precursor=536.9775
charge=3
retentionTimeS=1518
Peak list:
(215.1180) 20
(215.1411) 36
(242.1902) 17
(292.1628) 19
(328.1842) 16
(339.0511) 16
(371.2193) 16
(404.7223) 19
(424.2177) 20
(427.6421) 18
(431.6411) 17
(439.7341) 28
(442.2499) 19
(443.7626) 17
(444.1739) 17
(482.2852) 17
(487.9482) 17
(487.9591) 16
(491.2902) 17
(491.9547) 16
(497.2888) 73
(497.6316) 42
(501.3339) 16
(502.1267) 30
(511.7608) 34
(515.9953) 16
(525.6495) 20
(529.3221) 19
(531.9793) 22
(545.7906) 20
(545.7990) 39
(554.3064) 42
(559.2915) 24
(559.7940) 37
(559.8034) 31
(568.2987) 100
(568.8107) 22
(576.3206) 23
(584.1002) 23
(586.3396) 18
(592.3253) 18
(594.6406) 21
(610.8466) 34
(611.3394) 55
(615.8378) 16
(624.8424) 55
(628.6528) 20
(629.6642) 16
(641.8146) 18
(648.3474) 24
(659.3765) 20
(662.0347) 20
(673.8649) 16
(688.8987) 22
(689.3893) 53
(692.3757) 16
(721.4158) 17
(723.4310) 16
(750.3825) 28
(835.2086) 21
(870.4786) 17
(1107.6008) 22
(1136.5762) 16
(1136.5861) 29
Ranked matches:
- RPFKGYEGSLIKLT 99%
Modifications: none
Chemical formula: C75H121N19O20
Monoisotopic mass: 1607.9035 Da
Share of listed intensity explained: 25%
Identified fragments: [(529.3221, "b4"), (586.3396, "b5"), (439.7341, "b7^2"), (511.7608, "b9^2"), (568.2987, "b10^2"), (624.8424, "b11^2"), (688.8987, "b12^2"), (215.1411, "y2-18"), (559.2915, "b10-18^2"), (559.7940, "b10-17^2"), (615.8378, "b11-18^2"), (501.3339, "a4")]

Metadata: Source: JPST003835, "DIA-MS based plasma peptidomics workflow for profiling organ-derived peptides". The biological source of the sample is Mus musculus. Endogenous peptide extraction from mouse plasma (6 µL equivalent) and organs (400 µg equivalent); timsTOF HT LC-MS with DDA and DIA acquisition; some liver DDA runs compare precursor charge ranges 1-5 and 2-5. Sample details: material: liver; extract: endogenous peptide extract. Enzyme: none (no digestion step). Spectra from timsTOF HT.